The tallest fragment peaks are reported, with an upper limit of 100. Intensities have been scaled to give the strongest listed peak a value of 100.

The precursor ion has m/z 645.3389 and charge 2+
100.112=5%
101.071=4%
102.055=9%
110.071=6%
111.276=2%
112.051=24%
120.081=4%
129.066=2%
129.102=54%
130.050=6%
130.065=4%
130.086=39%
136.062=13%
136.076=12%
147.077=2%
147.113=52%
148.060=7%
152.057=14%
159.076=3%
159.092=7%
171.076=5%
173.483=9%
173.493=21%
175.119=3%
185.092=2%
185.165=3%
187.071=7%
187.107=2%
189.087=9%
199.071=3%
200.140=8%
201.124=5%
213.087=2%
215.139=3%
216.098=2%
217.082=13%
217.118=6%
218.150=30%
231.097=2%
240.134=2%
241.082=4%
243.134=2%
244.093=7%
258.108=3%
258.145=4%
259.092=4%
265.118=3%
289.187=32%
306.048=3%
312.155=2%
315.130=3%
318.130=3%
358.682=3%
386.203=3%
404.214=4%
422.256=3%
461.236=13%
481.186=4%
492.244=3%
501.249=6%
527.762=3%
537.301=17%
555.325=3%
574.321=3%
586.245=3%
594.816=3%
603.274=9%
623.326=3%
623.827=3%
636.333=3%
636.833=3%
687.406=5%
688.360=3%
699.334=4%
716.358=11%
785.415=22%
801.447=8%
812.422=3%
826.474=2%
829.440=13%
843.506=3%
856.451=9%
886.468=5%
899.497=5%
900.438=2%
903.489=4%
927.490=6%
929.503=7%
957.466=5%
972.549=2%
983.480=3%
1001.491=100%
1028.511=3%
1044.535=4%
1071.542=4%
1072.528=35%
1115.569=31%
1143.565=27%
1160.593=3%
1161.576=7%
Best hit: TDTERLIGDAAK
ID confidence: 0.99
Mods: none
Molecular formula: C53H92N16O21
Monoisotopic mass: 1288.6623 Da
Error: +0.7 ppm
Measured neutral mass: 1288.663 Da
Peptide ends: one end was not made by the enzyme
Order not shown by the fragments: none
Peak identities: 147.113 is y1, 218.150 is y2, 289.187 is y3, 404.214 is y4, 461.236 is y5, 574.321 is y6, 687.406 is y7, 843.506 is y8, 422.256 is y8(2+), 972.549 is y9, 537.301 is y10(2+), 594.816 is y11(2+), 217.082 is b2, 318.130 is b3, 603.274 is b5, 716.358 is b6, 358.682 is b6(2+), 829.440 is b7, 886.468 is b8, 1001.491 is b9, 501.249 is b9(2+), 1072.528 is b10, 1143.565 is b11, 129.102 is y1-H2O, 130.086 is y1-NH3, 200.140 is y2-H2O, 201.124 is y2-NH3, 386.203 is y4-H2O, 826.474 is y8-NH3, 199.071 is b2-H2O, 586.245 is b5-NH3, 699.334 is b6-NH3, 812.422 is b7-NH3, 983.480 is b9-H2O, 492.244 is b9-H2O(2+), 527.762 is b10-H2O(2+), 189.087 is a2, 688.360 is a6, 801.447 is a7, 1044.535 is a10, 1115.569 is a11, 636.333 is parent-H2O(2+), 159.076 is DA-CO internal, 187.071 is DA internal, 213.087 is TE-H2O internal, 231.097 is TE internal, 244.093 is GDA internal, 258.108 is DAA internal, 315.130 is GDAA internal, 102.055 is immonium E, 636.833 is parent-H2O(2+) 13C

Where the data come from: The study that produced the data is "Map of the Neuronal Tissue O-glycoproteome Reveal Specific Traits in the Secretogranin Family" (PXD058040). The specimen is from Homo sapiens. Experimental condition: strain: SH-SY5Y; material: conditioned culture medium (secretome); genotype: wild type; medium: serum-free RPMI. Digested with trypsin. Spectra were acquired by HCD fragmentation; the instrument was Orbitrap Fusion.